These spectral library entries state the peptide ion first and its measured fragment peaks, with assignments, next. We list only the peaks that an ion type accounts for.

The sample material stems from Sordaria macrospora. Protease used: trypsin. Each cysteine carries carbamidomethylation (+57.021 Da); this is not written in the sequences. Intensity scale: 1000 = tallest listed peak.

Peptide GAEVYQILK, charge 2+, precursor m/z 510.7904
72.0809; 85 immonium V / 84.0450; 75 immonium E-H2O / 84.0815; 66 immonium K-NH3 /
86.0969; 94 immonium L/I / 101.0711; 889 a2 / 102.0551; 463 immonium E /
129.0659; 1000 b2 / 129.1023; 99 y1-H2O / 130.0864; 120 y1-NH3 /
136.0754; 298 immonium Y / 147.1129; 341 y1 / 173.0919; 26 internal AE-CO /
199.1808; 24 internal IL-CO / 201.0871; 75 internal AE / 214.1552; 30 internal QI-CO /
227.1744; 14 internal IL / 230.1143; 50 a3 / 235.1446; 15 internal VY-CO /
242.1502; 52 internal QI / 242.1876; 26 y2-H2O / 258.1085; 496 b3 /
260.1972; 309 y2 / 263.1391; 22 internal VY / 292.1288; 491 internal YQ /
324.1922; 27 y5-NH3^2+ / 329.1821; 82 a4 / 332.7036; 25 y5^2+ /
355.2315; 15 internal QIL / 357.1769; 51 b4 / 373.2798; 268 y3 /
391.1964; 255 internal VYQ / 405.2127; 263 internal YQI / 483.3298; 31 y4-H2O /
484.3133; 114 y4-NH3 / 501.3384; 187 y4 / 502.2286; 110 b5-H2O /
504.2806; 79 internal VYQI / 518.2955; 33 internal YQIL / 520.2360; 46 b5 /
664.4023; 819 y5 / 763.4683; 387 y6 / 874.4986; 67 y7-H2O /
892.5126; 202 y7
Confidence: 0.99

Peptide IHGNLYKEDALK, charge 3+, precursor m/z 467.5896
110.0714; 615 immonium H / 129.1021; 1000 y1-H2O / 130.0862; 506 y1-NH3 /
136.0756; 701 immonium Y / 147.1127; 625 y1 / 172.0714; 193 internal GN /
195.0874; 141 internal HG / 223.1558; 136 a2 / 251.1501; 487 b2 /
260.1963; 87 y2 / 285.1559; 122 internal GNL / 292.1641; 32 internal YK /
309.1280; 160 internal HGN / 316.1130; 116 internal EDA / 331.2328; 230 y3 /
343.6888; 32 y6-NH3^2+ / 394.2180; 98 a4 / 422.2152; 552 b4 /
429.8942; 696 y11^3+ / 444.2072; 89 internal KEDA / 446.2607; 143 y4 /
490.2734; 55 y8^2+ / 507.3011; 108 a5 / 535.2975; 271 b5 /
535.7648; 72 b9^2+ / 557.2886; 560 y5-H2O / 571.2842; 35 b10^2+ /
575.8080; 100 y10^2+ / 670.3632; 65 a6 / 681.3324; 58 b6-NH3 /
698.3585; 199 b6 / 703.3984; 494 y6 / 866.4622; 286 y7 /
979.5431; 45 y8 / 1093.5868; 39 y9 / 1141.5493; 43 b10 /
1269.6521; 150 y11-H2O / 1287.6689; 653 y11
Confidence: 0.99

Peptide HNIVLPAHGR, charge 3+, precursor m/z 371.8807
86.0969; 590 immonium L/I / 110.0713; 538 immonium H / 141.1020; 71 internal PA-CO /
158.0944; 11 y1-NH3 / 169.0983; 43 internal PA / 175.1190; 99 y1 /
185.1027; 103 y3^2+ / 185.1647; 31 internal IV-CO / 195.0874; 17 internal HG /
200.1391; 78 internal NI-CO / 209.1032; 34 internal AH / 213.1597; 34 internal IV /
220.6220; 19 y4^2+ / 224.1117; 10 a2 / 228.1326; 61 internal NI /
232.1400; 150 y2 / 235.0816; 29 b2-NH3 / 252.1086; 290 b2 /
269.1483; 170 y5^2+ / 306.1555; 31 internal PAH / 325.6862; 12 y6^2+ /
327.2018; 47 internal NIV / 337.1988; 41 a3 / 347.1815; 152 b3-H2O /
352.1725; 53 y3-NH3 / 365.1924; 540 b3 / 369.1989; 336 y3 /
419.2418; 21 internal LPAH / 436.2646; 116 a4 / 440.2354; 306 y4 /
447.2312; 14 b4-NH3 / 464.2607; 616 b4 / 520.2597; 71 y5-NH3 /
537.2885; 1000 y5 / 549.3485; 23 a5 / 560.3193; 14 b5-NH3 /
577.3447; 223 b5 / 650.3702; 115 y6 / 749.4389; 80 y7
Confidence: 0.99

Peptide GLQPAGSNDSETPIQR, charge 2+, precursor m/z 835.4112
143.1177; 794 a2 / 171.1126; 712 b2 / 175.1191; 289 y1 /
216.0975; 115 internal AGS / 226.1188; 141 internal PAG / 271.1754; 52 a3 /
299.1710; 326 b3 / 303.1782; 431 y2 / 313.1512; 90 internal PAGS /
396.2290; 54 b4 / 513.3145; 1000 y4 / 542.2211; 248 internal PAGSND /
614.3586; 553 y5 / 677.8225; 297 y13-NH3^2+ / 686.3277; 589 y13^2+ /
741.3534; 54 y14-H2O^2+ / 741.8520; 710 y14-NH3^2+ / 743.4048; 153 y6 /
830.4366; 672 y7 / 945.4547; 197 y8 / 1146.5245; 169 y10 /
1186.5283; 53 y11-NH3 / 1203.5691; 414 y11 / 1274.5828; 183 y12 /
1354.6305; 193 y13-NH3 / 1371.6531; 788 y13
Confidence: 0.99

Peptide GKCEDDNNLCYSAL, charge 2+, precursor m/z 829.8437
131.0816; 240 internal SA-CO / 132.1024; 302 y1 / 133.0433; 511 immonium C(cam) /
136.0760; 1000 immonium Y / 159.0767; 471 internal SA / 186.1237; 224 b2 /
203.1395; 411 y2 / 223.1085; 105 internal YS-CO / 229.0943; 57 internal NN /
233.0925; 276 internal YS-H2O / 251.1038; 163 internal YS / 274.1231; 91 internal LC /
290.0803; 58 internal CE / 290.1727; 162 y3 / 296.1066; 336 internal CY-CO /
324.1017; 293 internal CY / 393.1242; 406 internal CYS-H2O / 411.1345; 260 internal CYS /
515.2023; 68 b9-NH3^2+ / 523.7181; 73 b9^2+ / 590.2295; 117 b5 /
603.7302; 65 b10^2+ / 613.2646; 64 y5 / 705.2502; 131 b6 /
819.2975; 90 b7 / 916.3130; 127 b8-NH3 / 933.3325; 277 b8 /
1028.4003; 84 b9-H2O / 1029.3915; 229 b9-NH3 / 1046.4208; 558 b9 /
1189.4192; 93 b10-NH3 / 1206.4509; 379 b10 / 1369.4978; 183 b11 /
1456.5396; 57 b12
Confidence: 0.99